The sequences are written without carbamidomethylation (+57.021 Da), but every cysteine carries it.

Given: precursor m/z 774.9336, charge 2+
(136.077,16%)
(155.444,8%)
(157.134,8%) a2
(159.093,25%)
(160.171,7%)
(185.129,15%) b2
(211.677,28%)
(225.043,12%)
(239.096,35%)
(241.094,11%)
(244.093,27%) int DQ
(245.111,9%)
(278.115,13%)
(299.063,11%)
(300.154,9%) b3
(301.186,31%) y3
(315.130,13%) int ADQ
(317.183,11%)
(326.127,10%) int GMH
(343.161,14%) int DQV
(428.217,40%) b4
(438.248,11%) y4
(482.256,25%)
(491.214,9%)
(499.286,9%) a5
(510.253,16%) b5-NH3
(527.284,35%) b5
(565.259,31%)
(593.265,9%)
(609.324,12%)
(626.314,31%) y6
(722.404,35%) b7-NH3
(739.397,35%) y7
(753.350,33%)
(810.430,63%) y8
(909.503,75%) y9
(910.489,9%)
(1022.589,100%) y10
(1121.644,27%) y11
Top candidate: LADQVIVAIGMHPGK
Posterior probability: 99%
Mods: none | Molecular formula: C69H117N19O19S | Calculated mass: 1547.8494 Da | Precursor mass error: +2.1 ppm | Explained intensity: 66% | Cleavages seen: 10 of 14 | Protein match: Phosphopantetheine adenylyltransferase (coaD, Q57D42) | Taxon: Brucella abortus | Observed mass: 1547.853 Da | Order taken from the database: L1-A2, G10-M11, P13-K15

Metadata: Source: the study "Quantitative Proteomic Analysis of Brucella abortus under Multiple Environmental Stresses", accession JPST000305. Origin (species): Brucella abortus. Sample details: strain: 104-M; material: cells. Proteolytic enzyme: trypsin. Instrument | Q Exactive.